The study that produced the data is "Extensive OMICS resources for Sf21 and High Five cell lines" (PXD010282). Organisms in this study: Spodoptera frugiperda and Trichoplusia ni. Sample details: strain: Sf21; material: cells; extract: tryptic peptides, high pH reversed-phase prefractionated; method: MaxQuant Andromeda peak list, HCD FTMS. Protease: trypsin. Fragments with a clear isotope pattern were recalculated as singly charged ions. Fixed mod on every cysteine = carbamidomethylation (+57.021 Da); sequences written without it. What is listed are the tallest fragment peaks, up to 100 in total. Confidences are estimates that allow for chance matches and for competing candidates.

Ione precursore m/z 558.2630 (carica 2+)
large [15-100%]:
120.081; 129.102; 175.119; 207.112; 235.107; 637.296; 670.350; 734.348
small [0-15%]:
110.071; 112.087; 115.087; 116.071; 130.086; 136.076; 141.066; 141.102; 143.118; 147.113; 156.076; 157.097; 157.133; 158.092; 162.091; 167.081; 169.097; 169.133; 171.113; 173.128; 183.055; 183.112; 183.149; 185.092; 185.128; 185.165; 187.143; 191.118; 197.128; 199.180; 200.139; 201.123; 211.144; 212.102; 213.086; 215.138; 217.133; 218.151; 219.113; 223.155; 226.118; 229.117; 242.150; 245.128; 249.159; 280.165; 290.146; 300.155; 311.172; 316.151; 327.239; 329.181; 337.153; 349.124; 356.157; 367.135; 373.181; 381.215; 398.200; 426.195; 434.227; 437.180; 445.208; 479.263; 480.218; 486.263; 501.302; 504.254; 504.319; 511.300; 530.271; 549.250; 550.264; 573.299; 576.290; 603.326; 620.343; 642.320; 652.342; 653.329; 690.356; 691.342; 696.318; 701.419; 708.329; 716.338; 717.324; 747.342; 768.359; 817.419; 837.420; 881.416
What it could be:
  SFFPSIM(ox)DR 99%
Modifications: oxidation on M7 | Chemical formula: C50H74N12O15S | Precursor mass error: -0.3 ppm | Share of listed intensity explained: 68% | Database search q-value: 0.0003 | Residues whose order the peaks leave open: S1-F2
Fragment annotation:
112.087,R-NH3 immonium
120.081,F immonium
157.097,internal PS-CO
158.092,y1-NH3
167.081,internal PS-H2O
173.128,internal SI-CO
175.119,y1
183.112,internal SI-H2O
185.092,internal PS
201.123,internal SI
207.112,a2
217.133,internal FP-CO
235.107,b2
245.128,internal FP
290.146,y2
373.181,y3-CH4SO
437.180,y3
445.208,internal PSIM(ox)
486.263,y4-CH4SO
550.264,y4
573.299,y5-CH4SO
637.296,y5
670.350,y6-CH4SO
716.338,y6-H2O
717.324,y6-NH3
734.348,y6
817.419,y7-CH4SO
881.416,y7